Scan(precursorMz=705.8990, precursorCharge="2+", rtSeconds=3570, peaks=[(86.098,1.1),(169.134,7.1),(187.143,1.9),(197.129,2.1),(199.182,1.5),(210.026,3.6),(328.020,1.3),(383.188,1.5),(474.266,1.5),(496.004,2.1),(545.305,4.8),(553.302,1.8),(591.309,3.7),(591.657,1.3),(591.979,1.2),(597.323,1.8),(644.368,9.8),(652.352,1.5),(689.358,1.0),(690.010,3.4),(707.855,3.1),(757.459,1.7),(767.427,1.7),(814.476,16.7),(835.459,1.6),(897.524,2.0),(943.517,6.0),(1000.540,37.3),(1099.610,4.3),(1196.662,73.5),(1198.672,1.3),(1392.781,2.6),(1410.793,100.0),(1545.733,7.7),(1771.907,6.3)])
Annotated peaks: 474.27 y4 | 545.31 y5 | 644.37 y6 | 757.46 y7 | 814.48 y8 | 943.52 y9 | 1000.54 y10 | 1099.61 y11 | 1196.66 y12 | 597.32 b6 | 767.43 b8 | 197.13 b2-H2O | 187.14 a2 | 1410.79 precursor | 86.10 imm(L/I)
Best match: LTPVGEGIVAQAQK
Posterior probability: 99%
Alternative assignments: -
Formula: C62H107N17O20; Intensity explained: 83%; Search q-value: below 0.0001

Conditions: The origin of the sample is Pseudomonas fluorescens. Conditions of this sample: material: cells; medium: BHI broth; time: 24 h growth; extract: whole-cell lysate, tryptic digest. The enzyme used for digestion was trypsin. Analysis was carried out on TripleTOF 6600.